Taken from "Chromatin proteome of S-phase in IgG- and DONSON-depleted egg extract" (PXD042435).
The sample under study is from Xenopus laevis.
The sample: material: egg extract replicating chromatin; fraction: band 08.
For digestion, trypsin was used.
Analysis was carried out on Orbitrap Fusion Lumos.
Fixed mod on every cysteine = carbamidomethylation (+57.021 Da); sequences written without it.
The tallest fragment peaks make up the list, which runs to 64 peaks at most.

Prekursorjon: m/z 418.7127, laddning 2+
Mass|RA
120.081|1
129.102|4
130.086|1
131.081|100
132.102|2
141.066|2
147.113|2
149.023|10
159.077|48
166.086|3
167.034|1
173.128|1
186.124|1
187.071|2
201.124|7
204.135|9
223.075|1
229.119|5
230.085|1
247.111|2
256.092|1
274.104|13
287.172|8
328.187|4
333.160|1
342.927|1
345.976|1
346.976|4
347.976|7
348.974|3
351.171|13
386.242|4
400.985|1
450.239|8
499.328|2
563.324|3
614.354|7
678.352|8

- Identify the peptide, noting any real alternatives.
  SADLVM(ox)GK
P(correct): 0.99

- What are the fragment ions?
  147.113 → y1
204.135 → y2
351.171 → y3
450.239 → y4
563.324 → y5
678.352 → y6
159.077 → b2
274.104 → b3
129.102 → y1-H2O
130.086 → y1-NH3
186.124 → y2-H2O
287.172 → y3-CH4SO
333.160 → y3-H2O
386.242 → y4-CH4SO
499.328 → y5-CH4SO
614.354 → y6-CH4SO
141.066 → b2-H2O
256.092 → b3-H2O
131.081 → a2
187.071 → int(AD)
201.124 → int(DL-CO)
229.119 → int(DL)
247.111 → int(VM(ox))
328.187 → int(DLV)

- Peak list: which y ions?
  y1, y2, y3, y4, y5 and y6.

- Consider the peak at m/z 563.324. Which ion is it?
  For m/z 563.324, the assignment is y5: the last 5 residues (LVMGK), charge 1+.

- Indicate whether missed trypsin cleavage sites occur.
  Missed sites: 0.